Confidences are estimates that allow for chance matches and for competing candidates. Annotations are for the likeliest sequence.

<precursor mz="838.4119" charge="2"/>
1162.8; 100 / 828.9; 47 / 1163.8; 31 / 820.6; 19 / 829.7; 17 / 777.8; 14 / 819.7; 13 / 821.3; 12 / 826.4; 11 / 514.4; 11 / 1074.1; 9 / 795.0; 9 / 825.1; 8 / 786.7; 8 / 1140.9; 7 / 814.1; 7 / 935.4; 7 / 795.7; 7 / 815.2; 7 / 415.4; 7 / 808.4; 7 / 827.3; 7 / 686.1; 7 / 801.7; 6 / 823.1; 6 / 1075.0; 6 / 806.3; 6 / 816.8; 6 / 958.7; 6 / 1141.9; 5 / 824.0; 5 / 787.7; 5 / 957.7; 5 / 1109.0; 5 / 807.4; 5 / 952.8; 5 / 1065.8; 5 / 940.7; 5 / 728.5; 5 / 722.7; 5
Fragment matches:
- y10, 1162.8
- b4, 415.4
- b5 +V, 514.4
- p-H2O++, 828.9
- y10 isotope, 1163.8
Best match: VDAEVPIEETM[Oxidation]GELK - 90%
Mods: oxidation on M11
Monoisotopic mass: 1674.8022 Da
Precursor mass error: +4.2 ppm
Share of listed intensity explained: 42%
Cleavages seen: 2 of 14
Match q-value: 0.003
Protein: NADP-dependent oxidoreductase domain-containing protein (SELMODRAFT_270369, D8QWD5)
Taxon: Selaginella moellendorffii
Observed mass: 1674.809 Da

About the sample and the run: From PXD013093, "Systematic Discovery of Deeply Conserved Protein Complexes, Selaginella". Taxonomy: Selaginella moellendorffii. The sample: run type: fraction series; material: green tissue; extract: native protein extract, size exclusion chromatography; fraction: SEC fraction 26. The proteins underwent trypsin digestion. Instrument = Orbitrap Fusion Lumos. Fragment m/z values are accurate only to about 0.5.